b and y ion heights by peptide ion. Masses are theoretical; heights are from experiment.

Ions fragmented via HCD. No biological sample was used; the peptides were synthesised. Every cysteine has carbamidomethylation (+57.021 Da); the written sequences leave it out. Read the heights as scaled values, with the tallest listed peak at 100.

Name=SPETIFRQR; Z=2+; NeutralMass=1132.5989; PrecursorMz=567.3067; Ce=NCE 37
mz|Height|label
175.119|86|y1+
185.092|74|b2+
303.178|33|y2+
303.677|4|y4++
314.135|37|b3+
360.219|9|y5++
410.743|100|y6++
415.182|32|b4+
459.279|7|y3+
475.264|16|y7++
480.251|7|b8++
523.791|100|y8++
528.266|9|b5+
606.347|24|y4+
675.335|2|b6+
719.431|12|y5+
820.479|23|y6+
831.436|20|b7+
949.521|17|y7+
959.495|15|b8+
1046.574|2|y8+

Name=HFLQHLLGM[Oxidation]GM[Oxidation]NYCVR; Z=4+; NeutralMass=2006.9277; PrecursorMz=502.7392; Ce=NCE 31
mz|Height|label
175.119|45|y1+
274.187|25|y2+
285.135|28|b2+
299.144|7|y4++
332.172|38|b5++
365.192|8|b9+++
388.714|42|b6++
434.218|100|y3+
445.256|16|b7++
473.767|87|b8++
526.277|33|b4+
531.712|6|y8++
547.284|36|b9++
575.795|83|b10++
597.281|47|y4+
663.336|30|b5+
711.324|60|y5+

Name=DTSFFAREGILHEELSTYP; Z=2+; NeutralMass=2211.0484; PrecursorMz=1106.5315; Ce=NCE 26
mz|Height|label
116.071|3|y1+
279.134|7|y2+
752.365|12|b13++
816.886|44|b14++
873.428|70|b15++
916.944|41|b16++
967.468|33|b17++
1049.000|100|b18++
1049.018|100|y18++
1088.526|18|y9+
1124.537|10|b10+
1237.621|12|b11+

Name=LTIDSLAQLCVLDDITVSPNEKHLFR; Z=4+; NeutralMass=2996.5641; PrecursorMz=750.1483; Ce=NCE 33
mz|Height|label
175.119|77|y1+
215.139|50|b2+
520.785|46|y8++
564.301|40|y9++
572.330|27|y4+
613.836|22|y10++
643.366|16|b6+
664.359|71|y11++
720.902|38|y12++
778.415|42|y13++
835.928|64|y14++
842.462|24|b8+
892.471|77|y15++
942.005|42|y16++
1022.020|39|y17++
1040.564|74|y8+
1078.562|24|y18++
1127.596|100|y9+
1226.664|32|y10+
1327.712|34|y11+
1327.729|34|b12+

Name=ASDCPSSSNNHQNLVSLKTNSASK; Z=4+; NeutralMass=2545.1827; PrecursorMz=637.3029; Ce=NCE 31
mz|Height|label
147.113|10|y1+
159.076|13|b2+
234.145|4|y2+
274.103|9|b3+
368.203|1|y7++
392.214|1|y4+
424.745|1|y8++
434.134|6|b4+
468.261|4|y9++
506.257|1|y5+
517.796|2|y10++
547.629|1|y15+++
574.338|1|y11++
585.643|1|y16+++
607.305|9|y6+
614.654|3|y17+++
643.664|8|y18+++
672.675|11|y19+++
695.388|3|y13++
705.026|100|y20+++
735.400|5|y7+
758.370|15|y21+++
763.918|3|y14++
796.712|4|y22+++
820.939|1|y15++
825.722|2|y23+++
848.484|2|y8+
877.961|14|y16++
921.477|3|y17++
935.516|10|y9+
964.993|5|y18++
1008.509|5|y19++
1034.584|3|y10+
1057.035|8|y20++
1261.711|1|y12+

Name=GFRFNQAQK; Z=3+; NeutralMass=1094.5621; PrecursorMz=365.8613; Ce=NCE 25
mz|Height|label
147.113|65|y1+
173.608|3|y3++
181.103|10|b3++
205.097|9|b2+
275.171|29|y2+
294.659|2|y5++
311.658|18|b5++
346.208|100|y3+
361.198|57|b3+
375.688|10|b6++
411.206|4|b7++
446.243|90|y7++
474.267|30|y4+
475.236|3|b8++
508.267|67|b4+
519.778|13|y8++
588.310|7|y5+
622.310|63|b5+
735.378|2|y6+
750.368|8|b6+
821.405|4|b7+

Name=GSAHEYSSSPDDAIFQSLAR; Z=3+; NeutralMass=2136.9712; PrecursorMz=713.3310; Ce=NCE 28
mz|Height|label
175.119|6|y1+
246.156|9|y2+
287.669|1|y5++
323.135|1|b6++
353.157|2|b4+
359.240|7|y3+
361.203|9|y6++
417.745|2|y7++
446.272|26|y4+
482.199|4|b5+
502.209|1|b10++
559.723|1|b11++
574.331|33|y5+
616.817|18|y11++
645.263|7|b6+
652.755|28|b13++
660.333|2|y12++
709.297|5|b14++
721.399|100|y6+
732.295|6|b7+
819.327|4|b8+
834.483|24|y7+
890.376|1|b17++
905.520|6|y8+
906.359|13|b9+
1020.547|6|y9+
1118.438|2|b11+
1135.574|4|y10+
1232.627|3|y11+
1233.465|2|b12+
1304.503|16|b13+
1417.587|5|b14+

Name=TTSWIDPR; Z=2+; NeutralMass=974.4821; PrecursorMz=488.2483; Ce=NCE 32
mz|Height|label
175.119|6|y1+
203.103|9|b2+
272.172|100|y2+
290.135|1|b3+
343.685|1|y5++
387.199|2|y3+
387.201|2|y6++
476.214|1|b4+
500.283|4|y4+
686.362|6|y5+
773.394|17|y6+
874.442|1|y7+